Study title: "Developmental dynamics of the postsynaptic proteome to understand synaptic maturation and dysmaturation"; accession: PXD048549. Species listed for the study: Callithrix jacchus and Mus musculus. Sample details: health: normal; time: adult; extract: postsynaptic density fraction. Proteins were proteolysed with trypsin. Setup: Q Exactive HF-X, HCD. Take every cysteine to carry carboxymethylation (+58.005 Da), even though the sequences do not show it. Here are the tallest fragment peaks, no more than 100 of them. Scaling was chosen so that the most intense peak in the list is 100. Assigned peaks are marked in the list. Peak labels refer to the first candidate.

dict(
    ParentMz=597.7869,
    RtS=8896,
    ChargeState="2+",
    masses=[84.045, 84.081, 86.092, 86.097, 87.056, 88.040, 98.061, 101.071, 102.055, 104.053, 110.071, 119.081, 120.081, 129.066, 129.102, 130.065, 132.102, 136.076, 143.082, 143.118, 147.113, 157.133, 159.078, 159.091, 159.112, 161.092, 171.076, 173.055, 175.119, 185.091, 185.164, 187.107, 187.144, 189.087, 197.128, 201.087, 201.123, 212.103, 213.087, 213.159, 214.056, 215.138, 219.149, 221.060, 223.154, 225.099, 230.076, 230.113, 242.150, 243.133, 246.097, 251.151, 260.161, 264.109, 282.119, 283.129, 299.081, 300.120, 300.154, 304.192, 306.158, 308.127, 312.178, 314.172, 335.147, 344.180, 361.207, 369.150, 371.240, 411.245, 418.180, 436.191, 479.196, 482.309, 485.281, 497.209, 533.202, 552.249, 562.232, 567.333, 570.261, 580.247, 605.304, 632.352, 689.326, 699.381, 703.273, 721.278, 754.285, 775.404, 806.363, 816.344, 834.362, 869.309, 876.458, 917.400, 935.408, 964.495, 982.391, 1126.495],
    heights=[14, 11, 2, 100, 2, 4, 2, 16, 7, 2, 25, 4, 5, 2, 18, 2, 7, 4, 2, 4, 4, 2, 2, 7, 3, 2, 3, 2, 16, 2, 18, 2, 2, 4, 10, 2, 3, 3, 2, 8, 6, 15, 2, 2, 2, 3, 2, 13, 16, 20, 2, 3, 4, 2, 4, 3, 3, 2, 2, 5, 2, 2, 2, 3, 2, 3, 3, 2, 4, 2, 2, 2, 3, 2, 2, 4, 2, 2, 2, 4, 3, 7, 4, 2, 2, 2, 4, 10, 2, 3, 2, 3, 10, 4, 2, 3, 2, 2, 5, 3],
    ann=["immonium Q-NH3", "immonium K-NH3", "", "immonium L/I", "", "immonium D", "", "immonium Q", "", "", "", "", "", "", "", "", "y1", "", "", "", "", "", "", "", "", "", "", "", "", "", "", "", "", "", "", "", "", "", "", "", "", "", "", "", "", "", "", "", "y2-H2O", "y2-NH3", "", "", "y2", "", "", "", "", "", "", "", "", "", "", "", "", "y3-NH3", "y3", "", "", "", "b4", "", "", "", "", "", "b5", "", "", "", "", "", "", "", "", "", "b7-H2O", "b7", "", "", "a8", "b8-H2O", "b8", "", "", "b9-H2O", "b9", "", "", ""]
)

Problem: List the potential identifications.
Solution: KACGDSTLTQI (prob. 0.99)

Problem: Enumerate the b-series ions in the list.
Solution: b4, b5, b7, b8 and b9.

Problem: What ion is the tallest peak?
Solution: m/z: 86.097 | Ion: immonium L/I | Description: the immonium ion of leucine or isoleucine

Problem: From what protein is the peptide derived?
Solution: Guanine nucleotide-binding protein G(I)/G(S)/G(T) subunit beta-2 (Gnb2, P62880, Mus musculus), residues 23 to 33.

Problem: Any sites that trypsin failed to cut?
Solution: 1 missed: after K1.